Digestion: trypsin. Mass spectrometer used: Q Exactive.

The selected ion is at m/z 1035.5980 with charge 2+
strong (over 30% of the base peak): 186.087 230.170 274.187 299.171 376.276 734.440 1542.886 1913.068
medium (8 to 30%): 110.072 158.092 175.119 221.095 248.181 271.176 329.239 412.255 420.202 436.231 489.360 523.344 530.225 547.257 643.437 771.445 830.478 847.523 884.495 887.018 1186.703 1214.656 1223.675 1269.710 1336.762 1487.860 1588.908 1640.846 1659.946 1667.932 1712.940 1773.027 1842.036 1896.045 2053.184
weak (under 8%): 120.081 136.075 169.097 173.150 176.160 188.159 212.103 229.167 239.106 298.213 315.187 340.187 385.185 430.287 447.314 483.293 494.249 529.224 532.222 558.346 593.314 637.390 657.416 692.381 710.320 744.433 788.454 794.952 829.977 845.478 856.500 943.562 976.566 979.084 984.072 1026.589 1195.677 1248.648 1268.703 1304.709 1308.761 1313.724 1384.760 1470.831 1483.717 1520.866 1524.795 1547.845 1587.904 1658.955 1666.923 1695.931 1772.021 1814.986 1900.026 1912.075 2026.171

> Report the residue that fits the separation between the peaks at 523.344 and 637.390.
The spacing comes out at 114.046. That corresponds to asparagine (N), residue mass 114.043.

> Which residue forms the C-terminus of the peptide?
K = lysine.

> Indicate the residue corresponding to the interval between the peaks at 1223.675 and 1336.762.
Peak-to-peak difference 113.087; matches leucine or isoleucine (L/I), residue mass 113.084.

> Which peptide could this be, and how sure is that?
* NAIIATGSRPIEIPNFK(tmt) (confident, 99%)

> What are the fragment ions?
376.28 (y_1 +K(tmt)), 523.34 (y_2 +F), 637.39 (y_3 +N), 734.44 (y_4 +P), 847.52 (y_5 +I), 976.57 (y_6 +E), 1186.70 (y_8 +PI), 1587.90 (y_12), 1658.96 (y_13 +A), 829.98 (y_13++), 1772.02 (y_14 +I), 186.09 (b_2 +NA), 299.17 (b_3 +I), 412.26 (b_4 +I), 483.29 (b_5 +A), 884.50 (b_9), 1223.68 (b_12 +PIE), 1336.76 (b_13 +I), 1547.85 (b_15 +PN), 158.09 (a_2), 271.18 (a_3), 856.50 (a_9), 1195.68 (a_12), 1308.76 (a_13), 1026.59 (parent-H2O++), 298.21 (AII internal), 340.19 (PIE internal), 120.08 (imm. F), 230.17 (intact tag)

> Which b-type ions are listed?
b2, b3, b4, b5, b9, b12, b13 and b15.

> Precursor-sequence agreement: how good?
Taking 1035.5991 as the calculated m/z, the error equals -1.0 ppm.

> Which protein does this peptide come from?
Dihydrolipoyl dehydrogenase (pdhD, P0A0E8), residues 142 to 158 (not unique: other genes encoding it, 3).